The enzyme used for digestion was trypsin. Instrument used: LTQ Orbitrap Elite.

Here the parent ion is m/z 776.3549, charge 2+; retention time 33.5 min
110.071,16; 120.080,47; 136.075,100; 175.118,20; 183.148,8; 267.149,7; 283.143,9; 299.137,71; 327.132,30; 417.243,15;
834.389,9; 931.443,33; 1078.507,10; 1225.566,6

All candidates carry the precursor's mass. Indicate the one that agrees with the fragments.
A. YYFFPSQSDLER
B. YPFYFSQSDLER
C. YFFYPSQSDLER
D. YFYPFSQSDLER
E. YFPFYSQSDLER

Option A. Per candidate, the matched b and y ions number 7 for A, 3 for B, 4 for C, 4 for D and 3 for E.

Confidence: almost certain, 99%
Peak identities:
F immonium: 120.080
Y immonium: 136.075
y(1): 175.118
a(2): 299.137
b(2): 327.132
y(3): 417.243
y(7): 834.389
y(8): 931.443
y(9): 1078.507
y(10): 1225.566